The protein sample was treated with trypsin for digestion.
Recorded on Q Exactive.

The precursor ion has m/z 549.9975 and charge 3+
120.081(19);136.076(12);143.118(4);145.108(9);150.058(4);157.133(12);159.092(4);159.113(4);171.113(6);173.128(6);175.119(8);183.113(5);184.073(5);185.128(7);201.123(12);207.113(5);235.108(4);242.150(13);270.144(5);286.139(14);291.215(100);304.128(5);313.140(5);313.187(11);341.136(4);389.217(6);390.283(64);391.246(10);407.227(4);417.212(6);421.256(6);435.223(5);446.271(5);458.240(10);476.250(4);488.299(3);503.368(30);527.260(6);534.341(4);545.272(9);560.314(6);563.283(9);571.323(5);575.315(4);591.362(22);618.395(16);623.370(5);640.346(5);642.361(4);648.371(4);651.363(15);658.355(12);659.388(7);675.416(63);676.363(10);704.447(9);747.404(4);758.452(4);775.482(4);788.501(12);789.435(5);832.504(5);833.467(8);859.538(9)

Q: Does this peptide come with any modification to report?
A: Yes. Mods: an iTRAQ 4-plex tag on K15.

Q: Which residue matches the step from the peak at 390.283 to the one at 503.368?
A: The residue matching the gap of 113.085 is leucine or isoleucine (L/I), residue mass 113.084.

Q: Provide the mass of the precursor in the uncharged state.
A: Evaluating 3 × (m/z − 1.00728) gives 1646.971 Da.

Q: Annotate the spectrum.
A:
291.215: y1 +K[+144.1021]
390.283: y2 +V
503.368: y3 +L
618.395: y4 +D
675.416: y5 +G
788.501: y6 +I
859.538: y7 +A
201.123: b2 +LS
435.223: b4 +SF
676.363: b7 +IGA
183.113: b2-H2O
270.144: b3-H2O
417.212: b4-H2O
658.355: b7-H2O
173.128: a2
407.227: a4
648.371: a7
143.118: int. IG-CO
157.133: int. AI-CO
171.113: int. IG
185.128: int. AI
207.113: int. SF-CO
235.108: int. SF
242.150: int. IGA
286.139: int. IGD
313.187: int. GAIA
389.217: int. FIGA
120.081: imm F
145.108: intact tag

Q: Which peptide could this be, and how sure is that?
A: LSSFIGAIAIGDLVK[+144.1021]
Confidence in the match: secure, 99%
Could also be: none close